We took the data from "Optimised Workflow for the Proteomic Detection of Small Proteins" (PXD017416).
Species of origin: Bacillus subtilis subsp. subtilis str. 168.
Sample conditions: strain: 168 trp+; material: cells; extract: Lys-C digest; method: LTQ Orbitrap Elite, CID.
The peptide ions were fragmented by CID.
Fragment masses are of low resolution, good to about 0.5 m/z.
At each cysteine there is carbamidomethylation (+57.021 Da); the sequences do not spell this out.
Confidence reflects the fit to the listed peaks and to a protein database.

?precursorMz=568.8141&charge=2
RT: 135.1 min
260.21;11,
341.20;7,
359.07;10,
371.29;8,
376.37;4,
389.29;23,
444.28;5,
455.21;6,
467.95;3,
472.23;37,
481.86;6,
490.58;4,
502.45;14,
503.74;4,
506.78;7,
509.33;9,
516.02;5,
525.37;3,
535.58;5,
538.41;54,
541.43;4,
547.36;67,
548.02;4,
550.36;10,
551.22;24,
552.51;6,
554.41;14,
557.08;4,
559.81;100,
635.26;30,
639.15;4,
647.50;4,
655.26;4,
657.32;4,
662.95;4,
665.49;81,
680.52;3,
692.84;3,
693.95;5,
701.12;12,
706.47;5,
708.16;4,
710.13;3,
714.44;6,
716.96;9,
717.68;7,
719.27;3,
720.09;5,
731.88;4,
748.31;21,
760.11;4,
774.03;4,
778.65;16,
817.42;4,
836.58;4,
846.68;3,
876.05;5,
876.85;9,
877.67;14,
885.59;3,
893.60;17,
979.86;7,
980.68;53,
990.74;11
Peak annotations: 260.21: y2 +LK | 389.29: y3 +E | 502.45: y4 +L | 665.49: y5 +Y | 778.65: y6 +I | 893.60: y7 +D | 980.68: y8 +S | 359.07: b3 +(+43.01)-LSD | 472.23: b4 +I | 635.26: b5 +Y | 748.31: b6 +L | 877.67: b7 +E | 990.74: b8 +L | 371.29: y3-H2O | 647.50: y5-H2O | 341.20: b3-H2O | 559.81: precursor-H2O++
Candidate: (+43.01)-LSDIYLELK - 90%
Modifications: carbamylation on the N-terminus
Theoretical neutral mass: 1135.6125 Da
Cleavages seen: 8 of 8
Organism: Bacillus subtilis
Observed mass: 1135.614 Da